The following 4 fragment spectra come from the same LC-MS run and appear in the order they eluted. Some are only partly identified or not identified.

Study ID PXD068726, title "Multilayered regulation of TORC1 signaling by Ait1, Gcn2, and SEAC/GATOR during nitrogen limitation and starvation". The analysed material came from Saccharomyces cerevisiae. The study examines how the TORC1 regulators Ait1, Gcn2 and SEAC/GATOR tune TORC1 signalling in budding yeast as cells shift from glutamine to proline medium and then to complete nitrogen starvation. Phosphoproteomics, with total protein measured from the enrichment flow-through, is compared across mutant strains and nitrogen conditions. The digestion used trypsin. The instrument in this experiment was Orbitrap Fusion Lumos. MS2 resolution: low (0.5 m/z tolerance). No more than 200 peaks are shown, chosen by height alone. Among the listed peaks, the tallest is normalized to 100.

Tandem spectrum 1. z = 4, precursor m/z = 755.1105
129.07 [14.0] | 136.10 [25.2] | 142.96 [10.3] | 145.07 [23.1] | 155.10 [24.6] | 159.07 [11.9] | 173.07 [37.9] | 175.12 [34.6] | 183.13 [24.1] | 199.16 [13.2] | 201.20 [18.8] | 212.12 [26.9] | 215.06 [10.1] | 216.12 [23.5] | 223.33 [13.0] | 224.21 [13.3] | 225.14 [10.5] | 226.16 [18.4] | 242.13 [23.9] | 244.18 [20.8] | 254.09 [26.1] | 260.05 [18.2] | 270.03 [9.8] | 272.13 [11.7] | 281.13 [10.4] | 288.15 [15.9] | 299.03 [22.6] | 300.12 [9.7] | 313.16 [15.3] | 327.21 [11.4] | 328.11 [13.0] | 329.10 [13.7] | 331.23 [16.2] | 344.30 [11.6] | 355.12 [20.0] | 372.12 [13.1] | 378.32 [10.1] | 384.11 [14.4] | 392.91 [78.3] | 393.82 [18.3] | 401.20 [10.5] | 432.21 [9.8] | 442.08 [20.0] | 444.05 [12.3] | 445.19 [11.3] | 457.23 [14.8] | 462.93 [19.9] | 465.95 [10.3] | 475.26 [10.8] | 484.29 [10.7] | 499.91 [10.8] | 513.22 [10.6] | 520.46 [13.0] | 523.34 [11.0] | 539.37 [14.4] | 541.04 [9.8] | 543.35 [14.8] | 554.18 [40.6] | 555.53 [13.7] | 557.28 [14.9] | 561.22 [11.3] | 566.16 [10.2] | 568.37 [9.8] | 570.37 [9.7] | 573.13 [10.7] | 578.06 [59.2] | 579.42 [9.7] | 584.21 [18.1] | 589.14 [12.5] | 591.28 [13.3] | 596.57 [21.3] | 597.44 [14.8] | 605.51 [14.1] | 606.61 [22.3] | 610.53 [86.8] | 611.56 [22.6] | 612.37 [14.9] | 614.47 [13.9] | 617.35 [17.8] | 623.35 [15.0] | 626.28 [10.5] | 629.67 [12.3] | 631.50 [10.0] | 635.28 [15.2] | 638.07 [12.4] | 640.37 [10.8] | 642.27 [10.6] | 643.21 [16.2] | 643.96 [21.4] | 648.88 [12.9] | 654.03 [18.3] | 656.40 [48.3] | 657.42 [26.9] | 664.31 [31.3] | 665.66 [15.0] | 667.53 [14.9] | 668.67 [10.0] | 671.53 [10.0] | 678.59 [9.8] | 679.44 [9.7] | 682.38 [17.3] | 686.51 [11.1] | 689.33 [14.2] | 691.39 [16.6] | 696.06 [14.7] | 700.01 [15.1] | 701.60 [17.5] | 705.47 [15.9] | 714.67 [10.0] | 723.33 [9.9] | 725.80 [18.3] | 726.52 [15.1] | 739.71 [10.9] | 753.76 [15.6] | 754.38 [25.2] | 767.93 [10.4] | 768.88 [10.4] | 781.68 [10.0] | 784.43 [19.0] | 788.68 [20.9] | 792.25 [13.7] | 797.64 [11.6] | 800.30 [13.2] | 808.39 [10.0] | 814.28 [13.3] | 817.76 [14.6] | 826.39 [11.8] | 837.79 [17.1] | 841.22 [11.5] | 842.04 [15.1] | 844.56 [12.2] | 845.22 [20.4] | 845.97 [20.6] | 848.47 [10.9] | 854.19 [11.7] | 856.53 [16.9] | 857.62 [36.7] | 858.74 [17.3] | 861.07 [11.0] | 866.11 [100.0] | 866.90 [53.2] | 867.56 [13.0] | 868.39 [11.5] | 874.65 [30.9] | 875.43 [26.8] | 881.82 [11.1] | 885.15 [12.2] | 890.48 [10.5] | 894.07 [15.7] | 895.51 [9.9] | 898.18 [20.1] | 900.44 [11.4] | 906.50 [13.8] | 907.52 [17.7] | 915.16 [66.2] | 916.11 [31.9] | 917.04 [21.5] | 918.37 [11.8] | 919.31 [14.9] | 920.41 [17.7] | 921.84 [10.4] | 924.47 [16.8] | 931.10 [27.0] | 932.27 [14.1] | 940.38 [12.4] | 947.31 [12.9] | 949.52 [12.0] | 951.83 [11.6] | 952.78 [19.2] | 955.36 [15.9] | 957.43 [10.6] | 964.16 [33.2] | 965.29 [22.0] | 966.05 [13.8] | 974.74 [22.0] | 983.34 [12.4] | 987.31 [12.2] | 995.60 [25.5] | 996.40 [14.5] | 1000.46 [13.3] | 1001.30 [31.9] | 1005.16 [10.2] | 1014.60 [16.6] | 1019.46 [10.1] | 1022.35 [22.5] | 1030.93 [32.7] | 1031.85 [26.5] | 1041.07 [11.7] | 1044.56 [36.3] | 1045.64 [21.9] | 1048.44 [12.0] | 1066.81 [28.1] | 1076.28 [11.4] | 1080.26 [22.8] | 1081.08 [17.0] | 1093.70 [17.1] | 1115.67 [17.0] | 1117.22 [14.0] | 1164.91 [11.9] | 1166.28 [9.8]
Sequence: LSATSQTAASATPGVAQS(+79.97)REGT(+79.97)PLENRR via the M+1 peak
Confidence: 85%
Lower-ranked matches: LSATSQTAASAT(+79.97)PGVAQSREGT(+79.97)PLENRR via the M+1 peak (5%)
Bond coverage: 11 of 27
Fragment matches (top candidate): 175.12 -> y1; 331.23 -> y2; 784.43 -> y6; 392.91 -> y6++; 1022.35 -> y8; 964.16 -> y16++; 1014.60 -> y17++; 1093.70 -> y19++; 201.20 -> b2; 272.13 -> b3; 689.33 -> b7; 918.37 -> b10; 1001.30 -> y18-H3PO4++; 1044.56 -> y19-H3PO4++; 173.07 -> a2; 610.53 -> y16-H3PO4+++ or y15+++; 915.16 -> y16-H3PO4++ or y15++

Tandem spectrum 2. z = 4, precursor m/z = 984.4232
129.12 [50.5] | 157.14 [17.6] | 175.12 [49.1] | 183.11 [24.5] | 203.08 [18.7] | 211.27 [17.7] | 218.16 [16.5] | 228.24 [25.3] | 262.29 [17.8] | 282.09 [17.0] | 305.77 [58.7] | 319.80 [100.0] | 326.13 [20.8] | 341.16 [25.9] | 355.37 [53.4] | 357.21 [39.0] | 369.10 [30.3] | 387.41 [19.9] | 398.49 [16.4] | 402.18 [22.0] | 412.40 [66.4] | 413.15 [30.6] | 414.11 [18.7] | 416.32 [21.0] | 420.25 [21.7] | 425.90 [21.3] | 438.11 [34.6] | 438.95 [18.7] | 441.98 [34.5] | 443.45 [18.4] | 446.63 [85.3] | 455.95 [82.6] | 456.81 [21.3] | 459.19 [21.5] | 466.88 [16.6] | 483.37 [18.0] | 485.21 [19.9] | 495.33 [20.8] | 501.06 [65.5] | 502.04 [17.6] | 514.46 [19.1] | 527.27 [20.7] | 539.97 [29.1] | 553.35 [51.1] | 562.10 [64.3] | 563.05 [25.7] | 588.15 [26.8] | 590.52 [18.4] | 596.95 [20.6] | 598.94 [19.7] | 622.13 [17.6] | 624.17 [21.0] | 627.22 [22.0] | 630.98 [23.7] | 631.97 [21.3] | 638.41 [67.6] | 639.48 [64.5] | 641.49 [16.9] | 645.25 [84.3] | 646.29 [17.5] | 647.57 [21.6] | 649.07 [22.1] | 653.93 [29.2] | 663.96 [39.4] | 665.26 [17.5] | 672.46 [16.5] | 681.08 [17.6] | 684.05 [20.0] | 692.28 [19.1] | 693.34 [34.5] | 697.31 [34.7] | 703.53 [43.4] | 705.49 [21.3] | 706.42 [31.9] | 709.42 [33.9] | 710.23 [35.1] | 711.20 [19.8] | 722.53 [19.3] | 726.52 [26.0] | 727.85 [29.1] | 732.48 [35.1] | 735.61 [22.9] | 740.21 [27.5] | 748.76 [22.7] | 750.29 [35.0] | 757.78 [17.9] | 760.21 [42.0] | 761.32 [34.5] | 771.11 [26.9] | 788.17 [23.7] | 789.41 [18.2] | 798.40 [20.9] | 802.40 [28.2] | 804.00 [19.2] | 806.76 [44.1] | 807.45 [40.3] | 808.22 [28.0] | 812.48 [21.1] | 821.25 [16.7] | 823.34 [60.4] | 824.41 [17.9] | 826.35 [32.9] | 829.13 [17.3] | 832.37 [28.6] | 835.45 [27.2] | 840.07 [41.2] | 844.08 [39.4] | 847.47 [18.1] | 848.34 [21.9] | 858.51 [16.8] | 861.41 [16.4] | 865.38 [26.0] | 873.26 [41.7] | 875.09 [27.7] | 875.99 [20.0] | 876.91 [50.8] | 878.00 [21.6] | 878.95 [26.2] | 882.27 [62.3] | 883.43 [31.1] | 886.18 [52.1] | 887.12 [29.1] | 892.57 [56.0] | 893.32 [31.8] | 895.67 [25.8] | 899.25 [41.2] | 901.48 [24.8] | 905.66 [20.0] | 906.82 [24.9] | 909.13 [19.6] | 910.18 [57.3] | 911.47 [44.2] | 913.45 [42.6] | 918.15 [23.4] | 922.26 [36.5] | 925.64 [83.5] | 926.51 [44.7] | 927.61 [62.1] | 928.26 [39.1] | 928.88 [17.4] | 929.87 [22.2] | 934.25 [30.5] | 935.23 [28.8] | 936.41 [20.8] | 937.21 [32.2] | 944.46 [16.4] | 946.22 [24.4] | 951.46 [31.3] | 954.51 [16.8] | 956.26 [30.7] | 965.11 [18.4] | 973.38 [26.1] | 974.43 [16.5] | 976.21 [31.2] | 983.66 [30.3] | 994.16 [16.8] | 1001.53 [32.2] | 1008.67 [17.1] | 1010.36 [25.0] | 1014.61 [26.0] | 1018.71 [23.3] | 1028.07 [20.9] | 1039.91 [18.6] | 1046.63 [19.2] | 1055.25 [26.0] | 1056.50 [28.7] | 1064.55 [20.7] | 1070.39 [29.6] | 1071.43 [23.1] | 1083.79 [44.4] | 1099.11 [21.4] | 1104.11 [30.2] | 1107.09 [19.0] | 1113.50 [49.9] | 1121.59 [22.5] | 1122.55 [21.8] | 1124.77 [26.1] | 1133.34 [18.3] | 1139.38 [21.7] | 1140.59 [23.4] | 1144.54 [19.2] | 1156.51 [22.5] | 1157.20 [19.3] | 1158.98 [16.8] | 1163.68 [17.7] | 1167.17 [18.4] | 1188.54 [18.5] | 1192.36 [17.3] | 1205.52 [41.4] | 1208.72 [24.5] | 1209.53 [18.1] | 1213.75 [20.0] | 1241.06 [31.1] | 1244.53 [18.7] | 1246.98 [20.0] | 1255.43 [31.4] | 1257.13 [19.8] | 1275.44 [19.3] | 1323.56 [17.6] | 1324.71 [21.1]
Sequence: RAEGSHANSPDSSNSN(+0.98)GT(+79.97)TPISTKDSS(+79.97)SQLDNELNR
Confidence: 55%
Lower-ranked matches: RAEGSHANSPDSSN(+0.98)SNGT(+79.97)TPISTKDSS(+79.97)SQLDNELNR (30%)
Fragment matches (top candidate): 175.12 -> y1; 402.18 -> y3; 645.25 -> y5; 760.21 -> y6; 873.26 -> y7; 1001.53 -> y8; 1255.43 -> y10; 357.21 -> b3; 319.80 -> b6++; 709.42 -> b7; 355.37 -> b7++; 823.34 -> b8; 412.40 -> b8++; 455.95 -> b9++; 806.76 -> b16++; 1244.53 -> y11-H3PO4; 927.61 -> b19-H3PO4++; 129.12 -> a1; 976.21 -> b19++ or b20-H3PO4++; 646.29 -> y5 13C; 824.41 -> b8 13C

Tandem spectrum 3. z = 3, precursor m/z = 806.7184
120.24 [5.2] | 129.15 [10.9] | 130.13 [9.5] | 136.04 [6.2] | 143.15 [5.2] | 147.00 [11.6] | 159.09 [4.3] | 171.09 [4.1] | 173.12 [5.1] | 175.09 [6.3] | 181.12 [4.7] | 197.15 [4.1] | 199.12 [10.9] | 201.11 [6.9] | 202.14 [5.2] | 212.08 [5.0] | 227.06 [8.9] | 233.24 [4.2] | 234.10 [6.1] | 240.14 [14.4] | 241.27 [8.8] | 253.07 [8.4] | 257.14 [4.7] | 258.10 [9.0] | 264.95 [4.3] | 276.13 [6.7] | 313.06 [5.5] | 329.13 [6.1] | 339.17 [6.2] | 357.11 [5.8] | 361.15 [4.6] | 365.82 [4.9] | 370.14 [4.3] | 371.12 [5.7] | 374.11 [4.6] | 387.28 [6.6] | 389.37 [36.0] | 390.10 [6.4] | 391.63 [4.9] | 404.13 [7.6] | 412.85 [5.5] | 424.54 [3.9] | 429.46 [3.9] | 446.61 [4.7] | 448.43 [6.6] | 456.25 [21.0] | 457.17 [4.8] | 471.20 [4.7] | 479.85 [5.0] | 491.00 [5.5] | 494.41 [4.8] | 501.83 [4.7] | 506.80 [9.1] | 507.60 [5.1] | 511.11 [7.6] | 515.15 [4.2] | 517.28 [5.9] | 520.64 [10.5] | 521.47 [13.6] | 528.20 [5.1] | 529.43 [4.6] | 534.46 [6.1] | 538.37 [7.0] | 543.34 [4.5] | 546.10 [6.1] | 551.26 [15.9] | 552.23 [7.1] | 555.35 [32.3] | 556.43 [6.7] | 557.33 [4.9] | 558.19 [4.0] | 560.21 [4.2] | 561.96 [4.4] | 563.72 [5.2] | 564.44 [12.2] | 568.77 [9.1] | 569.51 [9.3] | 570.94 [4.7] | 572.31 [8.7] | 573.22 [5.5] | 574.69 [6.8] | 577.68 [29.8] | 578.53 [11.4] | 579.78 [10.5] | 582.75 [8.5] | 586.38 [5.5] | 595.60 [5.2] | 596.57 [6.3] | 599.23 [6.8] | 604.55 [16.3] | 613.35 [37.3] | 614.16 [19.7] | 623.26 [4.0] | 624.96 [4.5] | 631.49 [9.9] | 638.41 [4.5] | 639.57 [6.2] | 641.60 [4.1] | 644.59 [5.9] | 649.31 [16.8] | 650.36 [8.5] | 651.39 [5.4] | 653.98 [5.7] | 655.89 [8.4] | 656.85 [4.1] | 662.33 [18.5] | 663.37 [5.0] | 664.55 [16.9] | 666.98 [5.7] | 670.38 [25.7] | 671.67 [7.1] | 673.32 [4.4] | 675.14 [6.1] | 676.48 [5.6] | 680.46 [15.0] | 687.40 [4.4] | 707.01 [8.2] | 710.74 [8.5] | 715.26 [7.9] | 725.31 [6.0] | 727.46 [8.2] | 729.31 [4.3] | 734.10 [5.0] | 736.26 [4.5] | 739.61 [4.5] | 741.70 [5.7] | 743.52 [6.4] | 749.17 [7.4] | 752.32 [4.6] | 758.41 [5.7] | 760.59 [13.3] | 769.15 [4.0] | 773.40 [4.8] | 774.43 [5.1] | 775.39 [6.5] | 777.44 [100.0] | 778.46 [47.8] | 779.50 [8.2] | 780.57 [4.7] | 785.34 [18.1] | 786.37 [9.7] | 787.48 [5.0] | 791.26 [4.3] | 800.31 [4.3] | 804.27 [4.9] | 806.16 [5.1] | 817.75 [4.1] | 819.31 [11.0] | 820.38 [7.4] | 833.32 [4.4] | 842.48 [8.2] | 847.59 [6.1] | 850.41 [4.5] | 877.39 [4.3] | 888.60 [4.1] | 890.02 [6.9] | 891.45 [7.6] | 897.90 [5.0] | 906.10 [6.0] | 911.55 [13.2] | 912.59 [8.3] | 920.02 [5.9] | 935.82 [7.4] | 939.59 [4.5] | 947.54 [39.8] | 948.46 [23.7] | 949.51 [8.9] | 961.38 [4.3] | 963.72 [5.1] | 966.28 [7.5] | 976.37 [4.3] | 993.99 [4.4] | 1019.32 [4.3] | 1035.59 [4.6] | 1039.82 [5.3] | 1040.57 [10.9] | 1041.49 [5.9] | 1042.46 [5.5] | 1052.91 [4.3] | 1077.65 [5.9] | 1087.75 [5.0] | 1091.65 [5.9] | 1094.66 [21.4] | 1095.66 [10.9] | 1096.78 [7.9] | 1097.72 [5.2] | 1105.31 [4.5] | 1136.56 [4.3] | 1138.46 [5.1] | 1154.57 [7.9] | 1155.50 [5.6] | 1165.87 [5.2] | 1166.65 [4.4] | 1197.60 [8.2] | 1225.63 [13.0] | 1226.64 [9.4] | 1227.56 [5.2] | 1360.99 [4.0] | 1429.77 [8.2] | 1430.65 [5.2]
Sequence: REAVVDDGS(+79.97)ENAFGIPEFTRK via the M+1 peak
Confidence: 99%
Bond coverage: 13 of 20
Fragment matches: 147.00 -> y1; 551.26 -> y4; 680.46 -> y5; 777.44 -> y6; 947.54 -> y8; 1094.66 -> y9; 357.11 -> b3; 456.25 -> b4; 555.35 -> b5; 670.38 -> b6; 785.34 -> b7; 842.48 -> b8; 1138.46 -> b10; 631.49 -> y11-H2O++; 1040.57 -> b10-H3PO4; 1154.57 -> b11-H3PO4; 1225.63 -> b12-H3PO4; 613.35 -> b12-H3PO4++; 258.10 -> a2; 129.15 -> a1 or y1-H2O; 389.37 -> y10+++ or y6++; 662.33 -> b12++ or y5-H2O; 457.17 -> b4 13C; 552.23 -> y4 13C; 556.43 -> b5 13C; 778.46 -> y6 13C; 786.37 -> b7 13C; 948.46 -> y8 13C; 1041.49 -> b10-H3PO4 13C; 1095.66 -> y9 13C; 1155.50 -> b11-H3PO4 13C; 1226.64 -> b12-H3PO4 13C

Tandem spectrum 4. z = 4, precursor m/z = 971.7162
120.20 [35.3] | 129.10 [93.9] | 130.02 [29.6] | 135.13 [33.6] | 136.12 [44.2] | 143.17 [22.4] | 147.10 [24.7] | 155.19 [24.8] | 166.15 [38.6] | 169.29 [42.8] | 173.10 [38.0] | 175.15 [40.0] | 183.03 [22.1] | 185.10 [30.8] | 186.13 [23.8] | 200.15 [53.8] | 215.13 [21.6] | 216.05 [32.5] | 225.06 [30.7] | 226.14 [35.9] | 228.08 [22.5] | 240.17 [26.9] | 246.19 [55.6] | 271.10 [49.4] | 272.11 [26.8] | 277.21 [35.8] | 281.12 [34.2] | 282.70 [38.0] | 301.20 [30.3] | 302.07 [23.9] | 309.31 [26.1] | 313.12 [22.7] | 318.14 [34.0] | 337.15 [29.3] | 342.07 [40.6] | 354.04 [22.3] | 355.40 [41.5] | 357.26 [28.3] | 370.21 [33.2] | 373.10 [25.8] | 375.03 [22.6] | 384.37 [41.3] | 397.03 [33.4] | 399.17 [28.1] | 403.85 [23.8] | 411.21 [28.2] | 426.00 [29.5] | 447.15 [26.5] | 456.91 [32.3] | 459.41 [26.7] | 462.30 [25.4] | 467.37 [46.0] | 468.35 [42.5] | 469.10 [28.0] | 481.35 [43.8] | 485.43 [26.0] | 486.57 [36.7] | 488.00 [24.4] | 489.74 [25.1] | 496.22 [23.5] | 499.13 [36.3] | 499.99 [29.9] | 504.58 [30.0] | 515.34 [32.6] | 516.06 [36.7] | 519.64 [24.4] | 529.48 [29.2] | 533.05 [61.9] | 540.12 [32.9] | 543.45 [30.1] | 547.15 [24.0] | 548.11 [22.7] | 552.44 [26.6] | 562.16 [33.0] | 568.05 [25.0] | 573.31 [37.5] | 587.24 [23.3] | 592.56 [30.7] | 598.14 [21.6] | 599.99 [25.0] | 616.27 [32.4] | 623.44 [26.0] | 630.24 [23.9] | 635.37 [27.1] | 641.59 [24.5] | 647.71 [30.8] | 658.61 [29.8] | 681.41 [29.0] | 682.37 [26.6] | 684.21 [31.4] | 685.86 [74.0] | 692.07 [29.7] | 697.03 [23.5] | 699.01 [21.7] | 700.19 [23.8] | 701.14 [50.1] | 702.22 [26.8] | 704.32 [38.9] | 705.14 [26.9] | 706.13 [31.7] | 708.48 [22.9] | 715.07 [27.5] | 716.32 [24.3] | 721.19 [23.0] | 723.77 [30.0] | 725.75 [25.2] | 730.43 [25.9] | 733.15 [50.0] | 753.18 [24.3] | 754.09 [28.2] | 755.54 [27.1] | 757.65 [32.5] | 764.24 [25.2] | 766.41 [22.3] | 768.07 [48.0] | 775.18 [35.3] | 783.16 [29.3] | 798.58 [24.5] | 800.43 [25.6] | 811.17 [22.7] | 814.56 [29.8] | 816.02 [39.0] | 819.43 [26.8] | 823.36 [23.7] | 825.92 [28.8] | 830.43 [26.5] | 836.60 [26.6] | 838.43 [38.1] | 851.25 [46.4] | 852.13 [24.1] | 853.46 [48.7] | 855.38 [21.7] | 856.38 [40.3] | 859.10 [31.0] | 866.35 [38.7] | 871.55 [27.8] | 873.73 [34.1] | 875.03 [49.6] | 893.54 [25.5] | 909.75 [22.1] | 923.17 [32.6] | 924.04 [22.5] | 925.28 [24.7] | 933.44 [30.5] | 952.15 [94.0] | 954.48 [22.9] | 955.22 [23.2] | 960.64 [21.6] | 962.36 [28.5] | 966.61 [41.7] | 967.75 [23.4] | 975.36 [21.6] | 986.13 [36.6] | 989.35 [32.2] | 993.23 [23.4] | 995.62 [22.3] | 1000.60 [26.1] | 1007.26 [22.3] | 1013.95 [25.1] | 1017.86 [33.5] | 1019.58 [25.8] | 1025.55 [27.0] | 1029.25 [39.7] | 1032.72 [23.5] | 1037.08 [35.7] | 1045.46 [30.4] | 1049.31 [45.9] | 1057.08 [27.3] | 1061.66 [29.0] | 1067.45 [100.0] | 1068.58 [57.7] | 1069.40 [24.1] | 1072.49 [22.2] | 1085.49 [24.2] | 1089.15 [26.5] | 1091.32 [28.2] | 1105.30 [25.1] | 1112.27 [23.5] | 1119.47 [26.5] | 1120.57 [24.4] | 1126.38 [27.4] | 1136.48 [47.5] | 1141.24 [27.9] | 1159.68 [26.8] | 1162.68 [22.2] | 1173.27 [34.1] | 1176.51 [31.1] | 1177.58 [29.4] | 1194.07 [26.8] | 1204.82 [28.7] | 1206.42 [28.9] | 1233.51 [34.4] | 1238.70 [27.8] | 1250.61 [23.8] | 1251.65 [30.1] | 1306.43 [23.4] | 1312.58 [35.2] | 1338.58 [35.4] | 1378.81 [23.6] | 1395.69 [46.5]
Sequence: QTRTGNQSIS(+79.97)DKYSDLNTLLATGTGIDTFGNTGEAR via the M+1 peak
Confidence: 30%
Lower-ranked matches: QTRTGNQSISDKY(+79.97)SDLNTLLATGTGIDTFGNTGEAR via the M+1 peak (15%); QTRTGNQSISDKYS(+79.97)DLNTLLATGTGIDTFGNTGEAR via the M+1 peak (15%); QTRTGNQS(+79.97)ISDKYSDLNTLLATGTGIDTFGNTGEAR via the M+1 peak (5%)
Fragment matches (top candidate): 175.15 -> y1; 246.19 -> y2; 375.03 -> y3; 533.05 -> y5; 704.32 -> y7; 851.25 -> y8; 952.15 -> y9; 1067.45 -> y10; 1338.58 -> y13; 1395.69 -> y14; 1061.66 -> y21++; 1162.68 -> y23++; 1045.46 -> b18++; 1194.07 -> b21++; 855.38 -> b8-H2O; 120.20 -> immonium F; 136.12 -> immonium Y; 852.13 -> y8 13C; 1068.58 -> y10 13C